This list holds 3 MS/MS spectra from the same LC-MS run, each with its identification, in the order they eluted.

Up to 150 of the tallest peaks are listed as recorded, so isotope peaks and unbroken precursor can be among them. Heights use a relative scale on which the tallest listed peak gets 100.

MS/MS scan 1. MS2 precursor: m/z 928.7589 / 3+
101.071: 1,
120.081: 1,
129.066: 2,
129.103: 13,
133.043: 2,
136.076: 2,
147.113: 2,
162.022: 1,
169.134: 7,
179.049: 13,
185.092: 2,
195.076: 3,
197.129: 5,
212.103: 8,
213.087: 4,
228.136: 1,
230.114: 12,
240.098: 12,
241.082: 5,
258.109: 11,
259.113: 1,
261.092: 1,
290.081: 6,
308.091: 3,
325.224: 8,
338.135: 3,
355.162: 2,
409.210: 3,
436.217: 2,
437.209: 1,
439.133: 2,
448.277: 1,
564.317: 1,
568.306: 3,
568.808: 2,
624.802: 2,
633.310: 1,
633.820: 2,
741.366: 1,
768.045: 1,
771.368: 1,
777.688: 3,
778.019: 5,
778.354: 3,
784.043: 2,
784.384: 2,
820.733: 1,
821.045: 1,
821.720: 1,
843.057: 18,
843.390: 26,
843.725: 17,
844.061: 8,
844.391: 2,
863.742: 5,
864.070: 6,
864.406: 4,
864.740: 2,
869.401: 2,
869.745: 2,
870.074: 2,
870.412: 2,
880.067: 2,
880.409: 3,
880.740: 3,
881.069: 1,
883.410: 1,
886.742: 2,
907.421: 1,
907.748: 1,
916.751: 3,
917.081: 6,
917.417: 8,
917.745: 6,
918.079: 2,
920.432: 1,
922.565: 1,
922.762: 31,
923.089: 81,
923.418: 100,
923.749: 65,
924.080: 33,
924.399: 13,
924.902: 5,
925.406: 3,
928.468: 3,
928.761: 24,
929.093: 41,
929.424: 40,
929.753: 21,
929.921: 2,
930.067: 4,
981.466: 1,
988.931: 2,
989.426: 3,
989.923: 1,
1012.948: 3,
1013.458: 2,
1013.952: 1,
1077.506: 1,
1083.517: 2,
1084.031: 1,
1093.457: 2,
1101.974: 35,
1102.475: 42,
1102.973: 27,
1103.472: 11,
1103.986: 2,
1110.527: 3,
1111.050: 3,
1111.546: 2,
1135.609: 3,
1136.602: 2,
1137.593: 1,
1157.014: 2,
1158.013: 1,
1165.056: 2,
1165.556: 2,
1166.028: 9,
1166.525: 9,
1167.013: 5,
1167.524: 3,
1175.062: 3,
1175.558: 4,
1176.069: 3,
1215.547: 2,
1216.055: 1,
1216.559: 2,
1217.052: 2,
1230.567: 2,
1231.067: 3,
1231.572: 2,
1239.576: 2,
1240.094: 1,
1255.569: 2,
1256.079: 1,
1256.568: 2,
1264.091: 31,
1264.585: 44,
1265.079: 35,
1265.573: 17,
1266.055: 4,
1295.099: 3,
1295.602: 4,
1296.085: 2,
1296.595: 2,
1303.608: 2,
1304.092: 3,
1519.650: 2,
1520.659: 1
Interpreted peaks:
- 179.049: y1 +C(cam)
- 308.091: y2 +E
- 439.133: y3 +M
- 1519.650: y13
- 924.399: y16++ +GRD
- 988.931: y17++ +E
- 1101.974: y19++ +PE
- 1166.028: y20++ +K
- 1215.547: y21++ +V
- 1264.091: y22++ +P
- 843.057: y22+++
- 258.109: b2 +QE
- 355.162: b3 +P
- 633.310: b11++
- 1303.608: b23++
- 290.081: y2-H2O
- 1093.457: y19-NH3++
- 1157.014: y20-H2O++
- 1255.569: y22-NH3++
- 240.098: b2-H2O
- 241.082: b2-NH3
- 338.135: b3-NH3
- 436.217: b4-H2O
- 437.209: b4-NH3
- 564.317: b5-H2O
- 920.432: b8-NH3
- 624.802: b11-NH3++
- 1083.517: b20-NH3++
- 1165.056: b21-NH3++
- 1230.567: b22-NH3++
- 1295.099: b23-NH3++
- 101.071: a1
- 230.114: a2
- 922.762: prec-H2O+++
- 923.089: prec-NH3+++
- 928.761: prec+++
- 129.066: int(GA)
- 169.134: int(PV-CO)
- 197.129: int(PV)
- 261.092: int(ME)
- 325.224: int(PVK)
- 120.081: immonium F
- 133.043: immonium C(cam)
- 136.076: immonium Y
- 259.113: b2 isotope
- 843.390: y22+++ isotope
- 843.725: y22+++ 2nd isotope
- 844.061: y22+++ 3rd isotope
- 923.418: prec-NH3+++ isotope
- 923.749: prec-NH3+++ 2nd isotope
- 924.080: prec-NH3+++ 3rd isotope
- 924.902: y16++ isotope
- 925.406: y16++ 2nd isotope
- 929.093: prec+++ isotope
- 929.424: prec+++ 2nd isotope
- 929.753: prec+++ 3rd isotope
- 989.426: y17++ isotope
- 989.923: y17++ 2nd isotope
- 1102.475: y19++ isotope
- 1102.973: y19++ 2nd isotope
- 1103.472: y19++ 3rd isotope
- 1165.556: b21-NH3++ isotope
- 1166.525: y20++ isotope
- 1216.055: y21++ isotope
- 1216.559: y21++ 2nd isotope
- 1217.052: y21++ 3rd isotope
- 1231.067: b22-NH3++ isotope
- 1231.572: b22-NH3++ 2nd isotope
- 1256.079: y22-NH3++ isotope
- 1264.585: y22++ isotope
- 1265.079: y22++ 2nd isotope
- 1265.573: y22++ 3rd isotope
- 1295.602: b23-NH3++ isotope
- 1520.659: y13 isotope
Candidate: QEPVKPEEGRDMANRIGAFGYMEC(cam)
How sure: 90%
Other possibilities: none
Source protein: Transforming protein RhoA (RHOA, P61586)

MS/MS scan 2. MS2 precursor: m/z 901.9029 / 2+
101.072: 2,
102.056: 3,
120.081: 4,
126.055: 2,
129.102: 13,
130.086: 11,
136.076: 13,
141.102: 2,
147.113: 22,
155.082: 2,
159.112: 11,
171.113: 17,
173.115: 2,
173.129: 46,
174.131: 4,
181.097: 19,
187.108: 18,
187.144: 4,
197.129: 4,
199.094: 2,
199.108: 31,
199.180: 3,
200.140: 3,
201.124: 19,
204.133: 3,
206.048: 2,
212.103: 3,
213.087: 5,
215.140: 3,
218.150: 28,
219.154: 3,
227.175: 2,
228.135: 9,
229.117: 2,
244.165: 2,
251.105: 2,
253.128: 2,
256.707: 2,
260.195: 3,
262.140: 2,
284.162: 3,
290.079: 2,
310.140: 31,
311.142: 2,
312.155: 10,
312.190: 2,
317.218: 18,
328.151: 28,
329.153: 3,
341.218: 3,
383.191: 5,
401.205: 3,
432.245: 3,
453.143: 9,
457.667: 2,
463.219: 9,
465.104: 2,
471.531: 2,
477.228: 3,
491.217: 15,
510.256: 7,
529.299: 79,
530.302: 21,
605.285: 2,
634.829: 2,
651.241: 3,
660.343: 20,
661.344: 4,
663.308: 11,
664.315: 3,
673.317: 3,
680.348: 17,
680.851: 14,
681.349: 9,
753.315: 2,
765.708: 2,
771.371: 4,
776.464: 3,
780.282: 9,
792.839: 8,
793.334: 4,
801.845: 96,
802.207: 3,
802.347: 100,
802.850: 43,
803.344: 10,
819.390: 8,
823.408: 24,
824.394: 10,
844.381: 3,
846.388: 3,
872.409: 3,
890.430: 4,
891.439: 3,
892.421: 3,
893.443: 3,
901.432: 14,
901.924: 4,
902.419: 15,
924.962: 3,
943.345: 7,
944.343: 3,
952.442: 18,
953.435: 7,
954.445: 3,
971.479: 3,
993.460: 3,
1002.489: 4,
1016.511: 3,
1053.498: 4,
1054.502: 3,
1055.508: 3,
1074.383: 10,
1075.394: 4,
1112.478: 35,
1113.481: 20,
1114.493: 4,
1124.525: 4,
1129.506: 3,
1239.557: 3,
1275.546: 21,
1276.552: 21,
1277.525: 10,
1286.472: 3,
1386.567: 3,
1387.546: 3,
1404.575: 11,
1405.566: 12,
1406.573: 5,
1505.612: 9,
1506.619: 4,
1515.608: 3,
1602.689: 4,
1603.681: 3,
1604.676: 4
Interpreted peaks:
- 147.113: y1 +K
- 218.150: y2 +A
- 317.218: y3 +V
- 432.245: y4 +D
- 529.299: y5 +P
- 660.343: y6 +M
- 823.408: y7 +Y
- 952.442: y8 +E
- 1112.478: y9 +C(cam)
- 1275.546: y10 +Y
- 1404.575: y11 +E
- 1505.612: y12 +T
- 753.315: y12++
- 1602.689: y13 +P
- 801.845: y13++
- 201.124: b2 +SL
- 129.102: y1-H2O
- 130.086: y1-NH3
- 200.140: y2-H2O
- 1386.567: y11-H2O
- 1387.546: y11-NH3
- 792.839: y13-H2O++
- 510.256: b5-H2O
- 673.317: b6-H2O
- 173.129: a2
- 171.113: int(VA)
- 181.097: int(PT-H2O)
- 199.108: int(PT)
- 213.087: int(PD)
- 290.079: int(C(cam)E)
- 310.140: int(PTE-H2O)
- 312.155: int(PDV)
- 312.190: int(LPT)
- 328.151: int(PTE)
- 383.191: int(PDVA)
- 453.143: int(EYC(cam))
- 491.217: int(PTEY)
- 651.241: int(PTEYC(cam))
- 102.056: immonium E
- 136.076: immonium Y
- 174.131: a2 isotope
- 219.154: y2 isotope
- 311.142: int(PTE-H2O) isotope
- 329.153: int(PTE) isotope
- 530.302: y5 isotope
- 661.344: y6 isotope
- 793.334: y13-H2O++ isotope
- 802.347: y13++ isotope
- 802.850: y13++ 2nd isotope
- 803.344: y13++ 3rd isotope
- 1113.481: y9 isotope
- 1114.493: y9 2nd isotope
- 1276.552: y10 isotope
- 1506.619: y12 isotope
- 1603.681: y13 isotope
- 1604.676: y13 2nd isotope
Candidate: SLPTEYC(cam)EYMPDVAK
How sure: 99%
Other possibilities: none
Source protein: Density-regulated protein (DENR, O43583)

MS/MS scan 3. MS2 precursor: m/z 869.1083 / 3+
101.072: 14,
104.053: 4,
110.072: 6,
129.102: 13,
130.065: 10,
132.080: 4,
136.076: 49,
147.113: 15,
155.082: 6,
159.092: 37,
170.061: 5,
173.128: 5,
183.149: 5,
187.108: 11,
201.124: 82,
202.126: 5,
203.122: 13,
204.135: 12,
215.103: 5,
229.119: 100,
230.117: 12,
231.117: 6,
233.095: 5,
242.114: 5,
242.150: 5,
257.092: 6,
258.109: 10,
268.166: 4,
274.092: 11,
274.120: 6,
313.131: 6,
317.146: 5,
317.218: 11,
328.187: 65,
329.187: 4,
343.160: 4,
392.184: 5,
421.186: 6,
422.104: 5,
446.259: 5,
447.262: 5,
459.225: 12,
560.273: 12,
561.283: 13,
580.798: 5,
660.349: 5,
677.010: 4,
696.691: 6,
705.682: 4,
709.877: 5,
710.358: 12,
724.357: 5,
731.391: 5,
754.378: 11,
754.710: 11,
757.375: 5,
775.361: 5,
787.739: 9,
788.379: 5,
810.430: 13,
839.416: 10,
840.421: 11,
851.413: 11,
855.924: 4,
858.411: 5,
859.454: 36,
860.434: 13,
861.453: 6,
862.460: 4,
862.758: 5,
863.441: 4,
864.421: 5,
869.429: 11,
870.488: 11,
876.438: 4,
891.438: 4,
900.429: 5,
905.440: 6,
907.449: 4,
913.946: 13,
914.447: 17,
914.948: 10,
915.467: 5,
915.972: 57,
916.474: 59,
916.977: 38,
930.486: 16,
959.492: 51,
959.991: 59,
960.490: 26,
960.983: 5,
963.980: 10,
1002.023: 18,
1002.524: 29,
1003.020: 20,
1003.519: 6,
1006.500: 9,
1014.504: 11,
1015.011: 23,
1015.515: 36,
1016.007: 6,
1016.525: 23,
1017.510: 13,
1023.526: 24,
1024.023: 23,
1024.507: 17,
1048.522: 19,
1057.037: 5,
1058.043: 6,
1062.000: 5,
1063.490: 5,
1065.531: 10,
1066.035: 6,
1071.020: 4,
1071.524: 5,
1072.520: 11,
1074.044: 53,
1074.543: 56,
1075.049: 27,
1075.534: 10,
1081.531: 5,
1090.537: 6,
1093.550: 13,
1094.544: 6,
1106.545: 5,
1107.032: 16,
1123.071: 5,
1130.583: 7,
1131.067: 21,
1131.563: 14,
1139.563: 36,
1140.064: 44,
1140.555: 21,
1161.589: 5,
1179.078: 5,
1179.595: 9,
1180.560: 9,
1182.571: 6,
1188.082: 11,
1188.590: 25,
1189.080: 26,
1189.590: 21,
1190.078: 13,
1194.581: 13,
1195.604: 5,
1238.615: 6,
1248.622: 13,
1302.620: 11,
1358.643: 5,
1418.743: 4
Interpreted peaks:
- 147.113: y1 +K
- 421.186: y3 +NC(cam)
- 1048.522: y9
- 1161.589: y10 +L
- 1248.622: y11 +S
- 1418.743: y13 +AV
- 709.877: y13++
- 915.972: y17++
- 959.492: y18++ +S
- 1023.526: y19++ +Q
- 1074.044: y20++ +T
- 1139.563: y21++ +M
- 229.119: b2 +DI
- 328.187: b3 +V
- 459.225: b4 +M
- 560.273: b5 +T
- 775.361: b7 +QS
- 129.102: y1-H2O
- 907.449: y17-NH3++
- 1014.504: y19-H2O++
- 1015.011: y19-NH3++
- 1065.531: y20-NH3++
- 1131.067: y21-NH3++
- 201.124: a2
- 863.441: prec-NH3+++
- 187.108: int(VS)
- 203.122: int(VM-CO)
- 231.117: int(VM)
- 233.095: int(MT)
- 317.146: int(TQS)
- 101.072: immonium Q
- 104.053: immonium M
- 202.126: a2 isotope
- 329.187: b3 isotope
- 916.474: y17++ isotope
- 916.977: y17++ 2nd isotope
- 959.991: y18++ isotope
- 960.490: y18++ 2nd isotope
- 1015.515: y19-NH3++ isotope
- 1024.023: y19++ isotope
- 1066.035: y20-NH3++ isotope
- 1074.543: y20++ isotope
- 1075.049: y20++ 2nd isotope
- 1131.563: y21-NH3++ isotope
- 1140.064: y21++ isotope
Candidate: DIVMTQSPDSLAVSLGERATINC(cam)K
How sure: 99%
Other possibilities: none
Source protein: Immunoglobulin kappa variable 4-1 (IGKV4-1, P06312)

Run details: The sample was obtained from Homo sapiens. The sample: material: colorectal tissue, microdissected cells (FFPE); clinical group: cancer. Precursors were fragmented using HCD.